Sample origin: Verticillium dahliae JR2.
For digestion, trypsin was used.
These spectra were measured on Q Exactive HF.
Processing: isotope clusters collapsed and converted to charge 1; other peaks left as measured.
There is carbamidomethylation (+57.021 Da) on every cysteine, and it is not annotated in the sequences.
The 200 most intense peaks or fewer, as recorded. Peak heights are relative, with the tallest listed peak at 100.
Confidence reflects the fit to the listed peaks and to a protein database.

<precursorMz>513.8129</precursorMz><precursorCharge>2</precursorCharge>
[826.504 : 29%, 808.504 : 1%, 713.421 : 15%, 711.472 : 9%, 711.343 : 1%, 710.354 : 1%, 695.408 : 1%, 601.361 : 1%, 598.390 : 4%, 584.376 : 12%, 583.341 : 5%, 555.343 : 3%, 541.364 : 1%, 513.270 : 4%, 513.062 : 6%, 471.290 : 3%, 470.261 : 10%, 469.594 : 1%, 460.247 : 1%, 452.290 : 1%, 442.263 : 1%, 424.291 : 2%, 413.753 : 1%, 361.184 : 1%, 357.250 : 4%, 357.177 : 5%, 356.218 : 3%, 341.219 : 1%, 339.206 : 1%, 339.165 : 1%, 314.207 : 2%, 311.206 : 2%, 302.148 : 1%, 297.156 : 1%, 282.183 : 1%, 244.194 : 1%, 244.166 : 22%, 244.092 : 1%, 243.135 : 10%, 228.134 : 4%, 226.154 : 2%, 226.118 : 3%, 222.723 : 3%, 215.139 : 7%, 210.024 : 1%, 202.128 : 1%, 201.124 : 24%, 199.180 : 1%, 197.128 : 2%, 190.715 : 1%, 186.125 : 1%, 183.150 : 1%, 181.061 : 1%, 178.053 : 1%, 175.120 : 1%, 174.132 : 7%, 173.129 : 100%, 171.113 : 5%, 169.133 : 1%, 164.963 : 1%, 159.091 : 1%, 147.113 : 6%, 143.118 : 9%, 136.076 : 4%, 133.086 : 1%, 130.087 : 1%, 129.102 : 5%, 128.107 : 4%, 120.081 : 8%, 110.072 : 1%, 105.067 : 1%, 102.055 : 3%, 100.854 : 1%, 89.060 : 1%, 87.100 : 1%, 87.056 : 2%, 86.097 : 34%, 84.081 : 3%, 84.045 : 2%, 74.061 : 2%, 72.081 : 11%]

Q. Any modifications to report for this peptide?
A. Negative.

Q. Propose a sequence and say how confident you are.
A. SILELNLPK - 0.99

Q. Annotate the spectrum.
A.
| m/z | ion |
|---|---|
| 84.045 | E-H2O immonium |
| 84.081 | K-NH3 immonium |
| 86.097 | L/I immonium |
| 87.056 | N immonium |
| 87.100 | L/I immonium isotope |
| 102.055 | E immonium |
| 129.102 | y1-H2O |
| 130.087 | y1-NH3 |
| 147.113 | y1 |
| 173.129 | a2 |
| 174.132 | a2 isotope |
| 201.124 | b2 |
| 202.128 | b2 isotope |
| 215.139 | internal LE-CO |
| 226.154 | y2-H2O |
| 228.134 | internal LN |
| 243.135 | internal LE |
| 244.166 | y2 |
| 314.207 | b3 |
| 339.165 | internal ELN-H2O |
| 341.219 | internal LNL |
| 356.218 | internal ILE |
| 357.177 | internal ELN |
| 357.250 | y3 |
| 413.753 | y7++ |
| 470.261 | internal LELN |
| 471.290 | y4 |
| 584.376 | y5 |
| 695.408 | y6-H2O |
| 713.421 | y6 |
| 826.504 | y7 |

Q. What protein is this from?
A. Nucleolar protein 56 (BJF96_g5776, A0AA45AKM7), residues 80 to 88 (other genes whose proteins hold it: 1).

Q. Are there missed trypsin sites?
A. No missed sites.

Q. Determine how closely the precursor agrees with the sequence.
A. m/z calculated: 513.8133. Resulting error: -0.8 ppm.